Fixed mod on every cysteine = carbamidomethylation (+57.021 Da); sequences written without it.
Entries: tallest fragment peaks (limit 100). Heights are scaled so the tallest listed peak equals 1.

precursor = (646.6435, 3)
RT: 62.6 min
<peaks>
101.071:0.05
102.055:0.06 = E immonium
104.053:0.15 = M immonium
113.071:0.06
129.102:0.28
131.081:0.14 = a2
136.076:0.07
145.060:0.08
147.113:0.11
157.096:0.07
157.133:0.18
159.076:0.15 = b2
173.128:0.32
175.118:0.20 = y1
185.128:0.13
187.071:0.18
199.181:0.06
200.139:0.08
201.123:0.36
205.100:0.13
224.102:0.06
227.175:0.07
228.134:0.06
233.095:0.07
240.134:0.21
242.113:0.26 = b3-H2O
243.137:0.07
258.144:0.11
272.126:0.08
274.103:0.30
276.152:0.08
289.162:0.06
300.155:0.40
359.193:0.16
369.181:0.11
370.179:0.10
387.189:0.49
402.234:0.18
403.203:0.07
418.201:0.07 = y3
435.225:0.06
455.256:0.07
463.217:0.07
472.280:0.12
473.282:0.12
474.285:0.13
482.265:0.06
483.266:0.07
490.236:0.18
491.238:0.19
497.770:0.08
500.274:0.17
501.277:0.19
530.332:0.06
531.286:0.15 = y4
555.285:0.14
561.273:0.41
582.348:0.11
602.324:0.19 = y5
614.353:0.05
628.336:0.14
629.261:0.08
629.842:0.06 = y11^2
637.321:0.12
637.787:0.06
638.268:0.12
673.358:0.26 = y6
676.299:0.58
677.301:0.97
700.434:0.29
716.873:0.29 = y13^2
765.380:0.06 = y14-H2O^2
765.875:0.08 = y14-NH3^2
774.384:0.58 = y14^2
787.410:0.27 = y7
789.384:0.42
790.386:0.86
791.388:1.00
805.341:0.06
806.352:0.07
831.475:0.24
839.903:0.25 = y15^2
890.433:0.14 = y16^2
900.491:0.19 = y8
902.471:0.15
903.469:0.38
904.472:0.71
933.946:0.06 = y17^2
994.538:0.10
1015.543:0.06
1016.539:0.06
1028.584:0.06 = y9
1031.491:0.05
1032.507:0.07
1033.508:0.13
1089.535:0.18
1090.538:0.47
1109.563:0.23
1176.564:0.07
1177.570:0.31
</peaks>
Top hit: ASTMDSSTEKLNAALNER
Assignment confidence: 99%
Modified residues: none | Elemental formula: C77H132N24O32S | Theoretical neutral mass: 1936.9160 Da | Share of listed intensity explained: 20% | Bonds covered: 14 of 17 | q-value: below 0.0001 | Neutral mass: 1936.909 Da | Residues the ladder does not order: T8-E9, N16-E17

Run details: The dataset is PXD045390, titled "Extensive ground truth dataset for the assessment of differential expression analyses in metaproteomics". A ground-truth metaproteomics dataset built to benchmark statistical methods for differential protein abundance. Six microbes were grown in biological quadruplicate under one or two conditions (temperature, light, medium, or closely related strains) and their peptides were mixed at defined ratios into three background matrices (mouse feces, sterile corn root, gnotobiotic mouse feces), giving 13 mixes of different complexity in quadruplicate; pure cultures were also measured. Cleaved with trypsin. Instrument used: Orbitrap Exploris 480. Fragmentation used: HCD.